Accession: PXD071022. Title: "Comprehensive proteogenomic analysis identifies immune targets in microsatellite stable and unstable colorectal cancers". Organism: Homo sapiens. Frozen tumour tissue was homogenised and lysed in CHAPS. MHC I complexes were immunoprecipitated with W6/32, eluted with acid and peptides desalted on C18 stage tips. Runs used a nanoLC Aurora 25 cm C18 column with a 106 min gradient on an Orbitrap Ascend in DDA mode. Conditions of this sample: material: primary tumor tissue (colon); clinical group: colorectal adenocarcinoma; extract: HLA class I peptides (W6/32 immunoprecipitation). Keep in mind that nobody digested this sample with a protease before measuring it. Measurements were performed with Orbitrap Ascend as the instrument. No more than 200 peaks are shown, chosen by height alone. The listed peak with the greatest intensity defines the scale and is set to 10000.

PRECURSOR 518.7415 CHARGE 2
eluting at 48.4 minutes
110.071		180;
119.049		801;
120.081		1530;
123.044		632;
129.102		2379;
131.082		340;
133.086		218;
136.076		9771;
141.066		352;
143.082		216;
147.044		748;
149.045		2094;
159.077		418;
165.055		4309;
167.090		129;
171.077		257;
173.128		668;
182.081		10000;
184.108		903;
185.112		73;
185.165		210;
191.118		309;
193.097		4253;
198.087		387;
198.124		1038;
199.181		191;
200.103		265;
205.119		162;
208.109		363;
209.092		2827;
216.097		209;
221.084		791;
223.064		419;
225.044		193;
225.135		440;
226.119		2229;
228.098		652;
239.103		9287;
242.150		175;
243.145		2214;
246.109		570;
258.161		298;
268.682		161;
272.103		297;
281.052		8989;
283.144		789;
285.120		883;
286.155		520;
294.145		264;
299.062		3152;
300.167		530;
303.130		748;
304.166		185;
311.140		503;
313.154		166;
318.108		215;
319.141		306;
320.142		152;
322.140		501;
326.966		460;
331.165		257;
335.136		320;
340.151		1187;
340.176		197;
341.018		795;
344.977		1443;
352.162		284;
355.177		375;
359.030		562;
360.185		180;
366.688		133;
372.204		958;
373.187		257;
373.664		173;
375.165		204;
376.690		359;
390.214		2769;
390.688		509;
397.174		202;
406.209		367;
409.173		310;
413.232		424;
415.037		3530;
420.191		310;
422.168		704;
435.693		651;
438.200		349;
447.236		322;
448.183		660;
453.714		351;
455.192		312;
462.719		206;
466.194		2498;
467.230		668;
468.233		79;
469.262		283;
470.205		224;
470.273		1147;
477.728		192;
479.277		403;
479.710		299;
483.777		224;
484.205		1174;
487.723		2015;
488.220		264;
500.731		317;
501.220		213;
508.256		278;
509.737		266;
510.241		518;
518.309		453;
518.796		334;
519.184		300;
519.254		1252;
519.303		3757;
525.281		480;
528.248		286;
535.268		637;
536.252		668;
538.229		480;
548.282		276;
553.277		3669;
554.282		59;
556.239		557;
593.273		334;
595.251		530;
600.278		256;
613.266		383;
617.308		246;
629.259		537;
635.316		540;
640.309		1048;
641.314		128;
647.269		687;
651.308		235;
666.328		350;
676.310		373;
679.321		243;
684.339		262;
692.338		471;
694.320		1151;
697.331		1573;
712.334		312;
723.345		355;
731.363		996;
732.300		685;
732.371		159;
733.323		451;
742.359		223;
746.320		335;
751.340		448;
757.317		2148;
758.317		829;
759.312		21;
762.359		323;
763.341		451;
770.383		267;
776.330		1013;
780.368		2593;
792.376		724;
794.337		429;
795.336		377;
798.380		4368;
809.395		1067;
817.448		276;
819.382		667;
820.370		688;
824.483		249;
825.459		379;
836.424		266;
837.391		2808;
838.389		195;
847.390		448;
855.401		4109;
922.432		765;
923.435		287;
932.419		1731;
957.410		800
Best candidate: NKFYSGTGY (confidence 0.99)
Monoisotopic mass: 1035.4662 Da
Mass error: +2.2 ppm
Share of listed intensity explained: 47%
Cleavages seen: 8 of 8
From protein: V-type proton ATPase 116 kDa subunit a 3 (TCIRG1, Q13488)
Fragment assignments:
y1	182.081
y2	239.103
y3	340.151
y4	397.174
y5	484.205
y6	647.269
y7	794.337
y8	922.432
b2	243.145
b3	390.214
b4	553.277
b5	640.309
b6	697.331
b7	798.380
b8	855.401
y3-H2O	322.140
y5-H2O	466.194
y6-H2O	629.259
y7-H2O	776.330
b2-H2O	225.135
b2-NH3	226.119
b3-H2O	372.204
b3-NH3	373.187
b4-H2O	535.268
b4-NH3	536.252
b6-H2O	679.321
b7-H2O	780.368
b7-H2O++	390.688
b8-H2O	837.391
a4	525.281
a7	770.383
precursor-H2O++	509.737
int. GT-CO	131.082
int. GT-H2O	141.066
int. GT	159.077
int. GTG-H2O	198.087
int. GTG	216.097
int. SGT-H2O	228.098
int. SGT	246.109
int. FY-CO	283.144
int. SGTG	303.130
int. FY	311.140
int. YSGT	409.173
int. FYSG	455.192
F immonium	120.081
Y immonium	136.076
b4 M+1	554.282
b5 M+1	641.314
y7 M+1	795.336
b8-H2O M+1	838.389
y8 M+1	923.435